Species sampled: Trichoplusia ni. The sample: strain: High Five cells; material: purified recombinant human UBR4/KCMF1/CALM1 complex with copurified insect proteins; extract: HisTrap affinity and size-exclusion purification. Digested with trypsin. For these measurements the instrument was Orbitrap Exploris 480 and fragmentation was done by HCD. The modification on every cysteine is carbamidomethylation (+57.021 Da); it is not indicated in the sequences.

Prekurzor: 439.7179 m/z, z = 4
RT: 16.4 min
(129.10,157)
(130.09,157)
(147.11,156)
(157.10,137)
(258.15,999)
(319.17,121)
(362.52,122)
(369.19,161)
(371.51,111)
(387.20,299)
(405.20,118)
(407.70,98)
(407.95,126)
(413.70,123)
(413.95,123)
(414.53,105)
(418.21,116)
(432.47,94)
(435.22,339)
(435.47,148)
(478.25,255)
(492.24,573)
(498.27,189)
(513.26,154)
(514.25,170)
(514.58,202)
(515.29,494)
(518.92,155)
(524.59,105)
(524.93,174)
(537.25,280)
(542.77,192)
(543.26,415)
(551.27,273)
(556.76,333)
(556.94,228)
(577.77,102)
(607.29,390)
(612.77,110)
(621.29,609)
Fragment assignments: 147.11 is y1 +K, 515.29 is y4 +PRD, 258.15 is y4²⁺, 524.59 is y12³⁺, 556.94 is y13³⁺ +P, 492.24 is b8²⁺, 556.76 is b9²⁺ +E, 371.51 is b9³⁺, 621.29 is b10²⁺ +E, 414.53 is b10³⁺, 537.25 is b13³⁺ +PRD, 129.10 is y1-H2O, 130.09 is y1-NH3, 498.27 is y4-NH3, 612.77 is b10-NH3²⁺, 157.10 is a2, 435.22 is precursor-H2O⁴⁺, 435.47 is precursor-NH3⁴⁺, 369.19 is int PRD, 524.93 is y12³⁺ M+1
Proposed peptide: SPFRDRSHEEPRDK
Reliability: fairly high
Calculated mass: 1754.8448 Da | Explained intensity: 60% | Backbone bonds with an ion: 6 of 13 | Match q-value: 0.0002 | From protein: THO complex subunit 2 (LOC113508377, A0A7E5X1X0) | Organism: Trichoplusia ni | Neutral mass: 1754.842 Da | Order not shown by the fragments: F3-H8, P11-D13